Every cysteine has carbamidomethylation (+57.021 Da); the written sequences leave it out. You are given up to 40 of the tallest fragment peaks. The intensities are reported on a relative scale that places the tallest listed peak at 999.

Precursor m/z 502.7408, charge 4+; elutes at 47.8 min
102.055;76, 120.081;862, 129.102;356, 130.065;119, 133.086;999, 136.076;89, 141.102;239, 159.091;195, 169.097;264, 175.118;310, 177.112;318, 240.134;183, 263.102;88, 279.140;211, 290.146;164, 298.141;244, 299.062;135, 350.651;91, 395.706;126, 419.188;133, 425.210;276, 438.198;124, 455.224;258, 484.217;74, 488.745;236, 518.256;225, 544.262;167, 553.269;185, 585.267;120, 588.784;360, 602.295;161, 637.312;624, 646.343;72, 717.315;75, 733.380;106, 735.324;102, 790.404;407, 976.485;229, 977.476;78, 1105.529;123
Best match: EKTNFDPAEWGSKVEDR (99%)
PTMs: none; Monoisotopic mass: 2006.9334 Da; Protein: Sperm surface protein Sp17 (SPA17, Q15506); Order not shown by the fragments: E1-D6, S12-K13
What each peak is:
102.055;76 a1, 120.081;862 Imm-F, 129.102;356 n/a, 130.065;119 n/a, 133.086;999 n/a, 136.076;89 n/a, 141.102;239 internal PA-CO, 159.091;195 Imm-W, 169.097;264 internal PA, 175.118;310 y1, 177.112;318 n/a, 240.134;183 b2-H2O, 263.102;88 internal FD, 279.140;211 n/a, 290.146;164 y2, 298.141;244 internal PAE, 299.062;135 n/a, 350.651;91 n/a, 395.706;126 y7++, 419.188;133 y3, 425.210;276 y11+++, 438.198;124 n/a, 455.224;258 b4-H2O, 484.217;74 internal PAEW, 488.745;236 y8++, 518.256;225 y4, 544.262;167 y9-H2O++, 553.269;185 y9++, 585.267;120 n/a, 588.784;360 y10++, 602.295;161 b5-H2O, 637.312;624 y11++, 646.343;72 n/a, 717.315;75 b6-H2O, 733.380;106 y6, 735.324;102 b6, 790.404;407 y7, 976.485;229 y8, 977.476;78 n/a, 1105.529;123 y9

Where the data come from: Derived from Homo sapiens. Sample conditions: material: ejaculated spermatozoa. The digesting enzyme was trypsin. These are HCD spectra.